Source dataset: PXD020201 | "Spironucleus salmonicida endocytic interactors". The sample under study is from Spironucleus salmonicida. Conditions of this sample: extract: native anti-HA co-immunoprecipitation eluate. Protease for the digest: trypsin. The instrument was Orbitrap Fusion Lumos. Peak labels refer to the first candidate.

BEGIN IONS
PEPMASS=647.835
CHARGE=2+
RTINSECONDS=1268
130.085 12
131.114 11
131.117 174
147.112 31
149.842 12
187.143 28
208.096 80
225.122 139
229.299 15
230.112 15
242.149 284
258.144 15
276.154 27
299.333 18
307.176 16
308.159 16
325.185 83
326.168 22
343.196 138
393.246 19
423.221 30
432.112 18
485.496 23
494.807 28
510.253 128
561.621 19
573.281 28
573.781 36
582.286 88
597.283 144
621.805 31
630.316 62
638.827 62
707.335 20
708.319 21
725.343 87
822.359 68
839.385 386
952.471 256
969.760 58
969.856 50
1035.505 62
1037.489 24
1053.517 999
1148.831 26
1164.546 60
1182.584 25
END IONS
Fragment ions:
130.085 y_1-NH3
147.112 y_1
225.122 b_2-NH3
230.112 QT internal
242.149 b_2
258.144 y_2-H2O
276.154 y_2
325.185 b_3-H2O
326.168 b_3-NH3
343.196 b_3
423.221 y_3
510.253 y_4
582.286 y_10-H2O(2+)
597.283 y_5
638.827 prec-H2O(2+)
707.335 y_6-H2O
708.319 y_6-NH3
725.343 y_6
822.359 y_7-NH3
839.385 y_7
952.471 y_8
1035.505 y_9-H2O
1053.517 y_9
1164.546 y_10-NH3
Putative peptide: LQTLNQSSFEK 99%
Matched intensity: 80%; Backbone bonds with an ion: 9 of 10; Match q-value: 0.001; Residues the ladder does not order: L1-Q2